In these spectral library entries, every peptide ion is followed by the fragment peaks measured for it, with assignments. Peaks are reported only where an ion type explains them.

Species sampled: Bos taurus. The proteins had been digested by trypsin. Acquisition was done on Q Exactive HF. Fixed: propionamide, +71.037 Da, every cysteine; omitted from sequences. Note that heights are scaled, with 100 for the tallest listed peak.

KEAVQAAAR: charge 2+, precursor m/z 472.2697
mass_to_charge = 72.0812; intensity = 5; label = imm(V)
mass_to_charge = 84.0811; intensity = 100; label = imm(K-NH3)
mass_to_charge = 101.1074; intensity = 13; label = a1
mass_to_charge = 102.0562; intensity = 3; label = imm(E)
mass_to_charge = 175.1184; intensity = 14; label = y1
mass_to_charge = 240.1335; intensity = 24; label = b2-H2O
mass_to_charge = 241.1161; intensity = 7; label = b2-NH3
mass_to_charge = 258.1450; intensity = 6; label = b2
mass_to_charge = 317.1919; intensity = 5; label = y3
mass_to_charge = 329.1785; intensity = 6; label = b3
mass_to_charge = 388.2329; intensity = 15; label = y4
mass_to_charge = 428.2515; intensity = 4; label = b4
mass_to_charge = 463.2637; intensity = 5; label = parent-H2O(2+)
mass_to_charge = 463.7566; intensity = 34; label = parent-NH3(2+)
mass_to_charge = 499.2611; intensity = 6; label = y5-NH3
mass_to_charge = 516.2889; intensity = 27; label = y5
mass_to_charge = 615.3555; intensity = 20; label = y6
mass_to_charge = 686.3927; intensity = 59; label = y7
mass_to_charge = 815.4394; intensity = 45; label = y8
Reliability: confident, 99%

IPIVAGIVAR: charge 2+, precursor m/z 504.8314
mass_to_charge = 70.0656; intensity = 41; label = imm(P)
mass_to_charge = 72.0813; intensity = 100; label = imm(V)
mass_to_charge = 86.0968; intensity = 83; label = imm(L/I)
mass_to_charge = 175.1190; intensity = 10; label = y1
mass_to_charge = 183.1488; intensity = 32; label = a2
mass_to_charge = 211.1443; intensity = 36; label = b2
mass_to_charge = 310.2105; intensity = 7; label = int PIV
mass_to_charge = 448.2906; intensity = 23; label = y9(2+)
mass_to_charge = 515.3306; intensity = 17; label = y5
mass_to_charge = 586.3669; intensity = 26; label = y6
mass_to_charge = 685.4337; intensity = 37; label = y7
mass_to_charge = 798.5191; intensity = 14; label = y8
Reliability: confident, 99%